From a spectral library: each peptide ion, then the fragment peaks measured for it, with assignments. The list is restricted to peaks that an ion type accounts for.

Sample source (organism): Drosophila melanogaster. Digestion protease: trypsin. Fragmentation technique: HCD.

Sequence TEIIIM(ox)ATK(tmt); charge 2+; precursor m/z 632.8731
199.181 14 internal II-CO
203.103 28 a2
213.088 6 b2-H2O
215.139 5 internal EI-CO
219.080 3 internal M(ox)A
227.176 8 internal II
230.170 45 intact tag
231.098 100 b2
243.135 3 internal EI
326.171 5 b3-H2O
344.182 33 b3
376.277 29 y1
457.267 5 b4
477.325 26 y2
548.362 38 y3
695.398 11 y4
744.484 30 y5-CH4SO
808.482 6 y5
857.568 10 y6-CH4SO
ID confidence: high

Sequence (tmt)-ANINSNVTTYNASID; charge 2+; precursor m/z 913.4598
136.076 55 imm Y
158.093 6 internal NA-CO
159.077 4 internal AS
173.129 23 internal VT-CO
185.092 12 internal TT-H2O
186.088 15 internal NA
201.124 12 internal VT
202.082 6 internal NS
203.103 5 internal TT
230.171 27 intact tag
237.124 13 internal TY-CO
247.129 8 y2
265.119 5 internal TY
278.114 16 internal YN
301.207 8 b1
349.151 9 internal YNA
379.162 5 internal TYN
415.251 23 b2
450.199 4 internal TYNA
500.341 15 a3
528.336 31 b3
614.384 4 a4
642.379 32 b4
701.417 6 a5
711.401 6 b5-H2O
729.411 29 b5
815.460 13 a6
825.444 6 b6-H2O
826.428 7 b6-NH3
843.454 100 b6
942.523 44 b7
1025.562 9 b8-H2O
1043.571 22 b8
1126.609 19 b9-H2O
1144.619 11 b9
ID confidence: high

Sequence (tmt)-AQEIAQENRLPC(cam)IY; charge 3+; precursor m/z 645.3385
112.087 13 imm R-NH3
136.076 58 imm Y
182.082 27 y1
230.171 100 intact tag
301.207 17 b1
429.268 22 b2
530.310 12 a3
558.311 73 b3
635.344 41 b9²⁺
643.398 8 a4
671.395 41 b4
740.413 8 b11²⁺
742.433 15 b5
820.430 14 b12²⁺
870.491 13 b6
999.533 7 b7
ID confidence: high

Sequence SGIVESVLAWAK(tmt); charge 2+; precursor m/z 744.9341
145.061 15 b2
159.092 29 imm W
159.113 10 internal SV-CO
185.165 10 internal IV-CO
187.108 17 internal SV
199.072 10 internal ES-H2O
201.124 14 internal VE-CO
213.160 16 internal IV
217.082 8 internal ES
229.118 34 internal VE
230.150 20 a3
230.170 90 intact tag
240.133 8 b3-H2O
258.124 10 internal AW
258.145 64 b3
298.140 45 internal VES-H2O
316.151 8 internal VES
329.218 14 a4
357.213 13 b4
376.275 100 y1
447.313 96 y2
633.392 80 y3
704.430 40 y4
817.513 25 y5
ID confidence: high

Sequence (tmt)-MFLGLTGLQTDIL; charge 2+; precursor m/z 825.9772
101.071 6 imm Q
143.118 9 internal LG-CO
159.076 5 internal TG
171.113 7 internal LG
212.103 5 internal QT-H2O
230.114 7 internal QT
230.170 32 intact tag
242.150 5 internal LQ
254.150 9 internal GLT-H2O
272.160 6 internal GLT
327.129 6 internal QTD-H2O
333.216 6 a1
345.142 5 internal QTD
361.210 31 b1
480.285 11 a2
508.279 44 b2
593.370 7 a3
621.364 37 b3
678.384 100 b4
763.474 14 a5
791.467 27 b5
892.516 16 b6
931.527 12 b7-H2O
949.538 22 b7
ID confidence: fairly high